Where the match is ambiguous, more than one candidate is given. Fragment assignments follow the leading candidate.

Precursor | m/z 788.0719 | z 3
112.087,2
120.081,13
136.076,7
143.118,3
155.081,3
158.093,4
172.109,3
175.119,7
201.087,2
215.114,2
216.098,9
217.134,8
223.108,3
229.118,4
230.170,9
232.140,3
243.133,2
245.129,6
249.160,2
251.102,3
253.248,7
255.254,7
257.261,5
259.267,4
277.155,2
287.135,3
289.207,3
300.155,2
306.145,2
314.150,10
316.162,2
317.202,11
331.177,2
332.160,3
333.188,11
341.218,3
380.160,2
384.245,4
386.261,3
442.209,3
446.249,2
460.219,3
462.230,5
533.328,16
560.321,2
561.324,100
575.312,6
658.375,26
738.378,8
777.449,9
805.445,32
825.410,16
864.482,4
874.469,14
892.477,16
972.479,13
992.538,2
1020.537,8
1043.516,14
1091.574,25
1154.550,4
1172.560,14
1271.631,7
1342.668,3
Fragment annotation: 175.119 is y1; 232.140 is y2; 333.188 is y3; 462.230 is y4; 575.312 is y5; 738.378 is y6; 825.410 is y7; 972.479 is y8; 1043.516 is y9; 1172.560 is y10; 1271.631 is y11; 1342.668 is y12; 317.202 is b1; 561.324 is b3; 658.375 is b4; 805.445 is b5; 892.477 is b6; 1020.537 is b7; 1091.574 is b8; 158.093 is y1-NH3; 215.114 is y2-NH3; 316.162 is y3-NH3; 223.108 is y4-NH3^2; 1154.550 is y10-H2O; 874.469 is b6-H2O; 289.207 is a1; 386.261 is a2; 533.328 is a3; 777.449 is a5; 864.482 is a6; 992.538 is a7; 201.087 is EA internal; 216.098 is SQ internal; 217.134 is PF-CO internal; 229.118 is VE internal; 243.133 is LE internal; 245.129 is PF internal; 249.160 is YL-CO internal; 251.102 is SY internal; 277.155 is YL internal; 287.135 is SQA internal; 300.155 is AVE internal; 306.145 is AFS internal; 314.150 is PFS-H2O internal; 332.160 is PFS internal; 460.219 is PFSQ internal; 112.087 is immonium R-NH3; 120.081 is immonium F; 136.076 is immonium Y; 230.170 is tag ion
Peptide call: [TMT6plex]-SPFPFSQAVEAFSYLETGR (0.99)
Elemental formula: C107[13C]4H161N24[15N]O32
Calculated monoisotopic mass: 2361.1844 Da
Precursor error: +4.0 ppm
Matched intensity: 91%
Backbone bonds with an ion: 17 of 18
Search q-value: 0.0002
Residues whose order the peaks leave open: P2-F3

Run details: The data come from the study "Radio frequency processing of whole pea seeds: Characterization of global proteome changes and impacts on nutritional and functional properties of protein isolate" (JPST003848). Sample origin: Lathyrus oleraceus subsp. oleraceus. The sample: material: seed protein isolate. Digested with trypsin. Tandem mass spectra were obtained on Q Exactive.